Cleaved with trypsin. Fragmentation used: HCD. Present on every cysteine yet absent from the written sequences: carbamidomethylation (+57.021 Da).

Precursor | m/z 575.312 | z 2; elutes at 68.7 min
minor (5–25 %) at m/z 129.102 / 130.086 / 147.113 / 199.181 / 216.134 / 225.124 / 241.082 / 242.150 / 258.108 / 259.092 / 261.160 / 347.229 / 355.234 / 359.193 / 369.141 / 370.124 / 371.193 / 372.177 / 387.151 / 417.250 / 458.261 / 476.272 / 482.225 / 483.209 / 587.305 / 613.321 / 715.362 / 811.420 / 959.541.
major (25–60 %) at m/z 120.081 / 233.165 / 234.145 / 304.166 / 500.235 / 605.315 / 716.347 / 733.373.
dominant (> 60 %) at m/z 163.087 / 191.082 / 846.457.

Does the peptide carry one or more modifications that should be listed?
Yes, specifically carbamylation on the N-terminus.

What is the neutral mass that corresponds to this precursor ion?
First m/z − 1.00728, then × 2: 1148.609 Da.

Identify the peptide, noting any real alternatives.
(+43.01)-FLLQEEISK [firm, 99%]

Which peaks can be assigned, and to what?
- imm(F), 120.081
- y1-H2O, 129.102
- y1-NH3, 130.086
- y1, 147.113
- a1, 163.087
- b1, 191.082
- y2-H2O, 216.134
- y2, 234.145
- int. EE-H2O, 241.082
- int. LQ, 242.150
- int. QE, 258.108
- int. EE, 259.092
- b2, 304.166
- y3, 347.229
- int. LLQ, 355.234
- int. QEE-H2O, 369.141
- int. LQE, 371.193
- int. EEI, 372.177
- int. QEE, 387.151
- b3, 417.250
- y4-H2O, 458.261
- y4, 476.272
- int. LQEE, 500.235
- y5-H2O, 587.305
- y5, 605.315
- y6-H2O, 715.362
- y6-NH3, 716.347
- y6, 733.373
- y7, 846.457
- y8, 959.541